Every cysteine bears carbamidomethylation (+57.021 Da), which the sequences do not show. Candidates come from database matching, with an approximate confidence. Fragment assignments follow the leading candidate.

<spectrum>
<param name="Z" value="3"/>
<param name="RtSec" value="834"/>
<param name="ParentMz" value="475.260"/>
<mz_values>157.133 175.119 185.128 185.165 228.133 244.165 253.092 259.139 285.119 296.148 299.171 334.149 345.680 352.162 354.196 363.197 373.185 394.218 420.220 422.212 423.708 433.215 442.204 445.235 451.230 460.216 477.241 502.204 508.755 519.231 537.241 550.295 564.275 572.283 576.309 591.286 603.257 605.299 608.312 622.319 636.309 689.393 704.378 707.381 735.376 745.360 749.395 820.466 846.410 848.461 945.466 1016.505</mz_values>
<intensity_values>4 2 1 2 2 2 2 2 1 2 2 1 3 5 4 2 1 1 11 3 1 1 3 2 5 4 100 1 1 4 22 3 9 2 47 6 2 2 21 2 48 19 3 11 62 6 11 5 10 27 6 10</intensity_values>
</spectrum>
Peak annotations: y5 at 477.24, b7 at 735.38, b6 at 636.31, y6 at 576.31, b8 at 848.46, b5 at 537.24, a6 at 608.31, y7 at 689.39, a7 at 707.38, y4 at 420.22, int VHDV at 451.23, a8 at 820.47, int VHD at 352.16, y5-NH3 at 460.22, b5-H2O at 519.23, b4 at 422.21, y1 at 175.12, y3 at 363.20, int HD at 253.09, int QV at 228.13, y2-NH3 at 259.14, a4 at 394.22
Likeliest peptide: GQVHDVVLVGGSTR (almost certain, 99%)
PTMs: none
Elemental formula: C60H102N20O20
Theoretical neutral mass: 1422.7579 Da
Intensity explained: 80%
Bond coverage: 9 of 13
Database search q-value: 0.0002

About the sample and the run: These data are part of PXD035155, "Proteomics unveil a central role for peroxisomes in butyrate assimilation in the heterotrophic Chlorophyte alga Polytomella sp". The sample originates from Polytomella sp. SAG 198.80. Sample conditions: strain: SAG 198.80; material: cells; medium: HAP medium with acetate (1 gC/L); time: exponential growth phase. Proteolysis: trypsin. Spectrometer: Q Exactive HF.